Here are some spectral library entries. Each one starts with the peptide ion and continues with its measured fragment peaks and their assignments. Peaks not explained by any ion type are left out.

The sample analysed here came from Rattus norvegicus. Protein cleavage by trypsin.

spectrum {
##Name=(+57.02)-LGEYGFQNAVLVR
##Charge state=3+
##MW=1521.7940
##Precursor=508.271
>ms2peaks
(101.071 0.17) [imm. Q];(102.055 0.05) [imm. E];(120.081 1.00) [imm. F];(136.075 0.17) [imm. Y];(143.118 0.61) [a1];(158.092 0.10) [y1-NH3];(171.112 0.03) [b1];(175.118 0.31) [y1];
(177.101 0.01) [internal GF-CO];(185.164 0.08) [internal VL-CO];(186.087 0.04) [internal NA];(200.139 0.05) [a2];(205.097 0.02) [internal GF];(213.159 0.06) [internal VL];(228.134 0.19) [b2];(243.108 0.04) [internal QN];
(257.160 0.11) [y2-NH3];(274.186 0.08) [y2];(285.155 0.04) [internal NAV];(329.181 0.03) [a3];(357.176 0.18) [b3];(370.244 0.04) [y3-NH3];(387.270 0.29) [y3];(398.239 0.02) [internal NAVL];
(407.154 0.03) [internal GEYG];(486.338 0.26) [y4];(520.239 0.03) [b4];(557.374 0.12) [y5];(577.260 0.10) [b5];(654.390 0.05) [y6-NH3];(671.417 0.20) [y6];(782.448 0.06) [y7-NH3];
(799.475 0.03) [y7]
}
P(correct): 85%